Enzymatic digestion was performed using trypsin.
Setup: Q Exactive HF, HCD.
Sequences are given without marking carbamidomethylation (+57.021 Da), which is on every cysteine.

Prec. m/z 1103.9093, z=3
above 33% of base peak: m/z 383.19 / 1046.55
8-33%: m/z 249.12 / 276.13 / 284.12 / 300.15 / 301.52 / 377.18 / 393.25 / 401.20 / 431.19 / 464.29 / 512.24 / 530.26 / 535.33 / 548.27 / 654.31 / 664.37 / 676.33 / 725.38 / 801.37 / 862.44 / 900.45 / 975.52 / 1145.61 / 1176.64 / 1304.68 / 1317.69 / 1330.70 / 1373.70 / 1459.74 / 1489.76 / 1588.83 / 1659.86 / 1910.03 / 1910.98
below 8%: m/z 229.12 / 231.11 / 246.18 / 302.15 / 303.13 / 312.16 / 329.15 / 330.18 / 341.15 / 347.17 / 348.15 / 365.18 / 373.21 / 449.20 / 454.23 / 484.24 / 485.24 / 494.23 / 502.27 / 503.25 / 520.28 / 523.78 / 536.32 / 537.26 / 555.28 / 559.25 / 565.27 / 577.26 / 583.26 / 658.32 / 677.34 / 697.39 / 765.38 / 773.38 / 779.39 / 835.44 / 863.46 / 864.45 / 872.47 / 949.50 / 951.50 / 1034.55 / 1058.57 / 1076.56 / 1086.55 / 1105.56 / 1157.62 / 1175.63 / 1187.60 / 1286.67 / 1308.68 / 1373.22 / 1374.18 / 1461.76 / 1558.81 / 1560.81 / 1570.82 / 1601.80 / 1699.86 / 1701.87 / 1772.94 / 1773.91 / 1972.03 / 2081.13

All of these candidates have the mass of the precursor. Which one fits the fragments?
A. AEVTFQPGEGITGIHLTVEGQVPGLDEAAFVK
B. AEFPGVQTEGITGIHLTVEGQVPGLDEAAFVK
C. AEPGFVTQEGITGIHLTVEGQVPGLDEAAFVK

(A)
Totals of matched b and y ions: 22 for A, 17 for B and 17 for C.

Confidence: very high
Marked peaks: 1046.55 is y10, 383.19 is b4-18, 1317.69 is y26^2+, 401.20 is b4, 300.15 is b3, 530.26 is b5-18, 377.18 is internal-TFQ, 249.12 is internal-TF, 664.37 is y6, 1330.70 is y13, 276.13 is internal-FQ, 393.25 is y3, 535.33 is y5, 1910.03 is y18, 1659.86 is y16, 1145.61 is y11, 464.29 is y4, 512.24 is internal-PGLDE, 1459.74 is y14, 548.27 is b5, 284.12 is internal-PGE, 676.33 is b6, 773.38 is b7, 779.39 is y7, 1558.81 is y15, 949.50 is y9, 658.32 is b6-18, 341.15 is internal-PGEG, 231.11 is internal-TF-18, 1308.68 is y26-18^2+, 520.28 is a5, 454.23 is internal-PGEGI, 523.78 is y10^2+, 1373.22 is y27-17^2+, 1772.94 is y17, 246.18 is y2, 373.21 is a4, 229.12 is internal-EV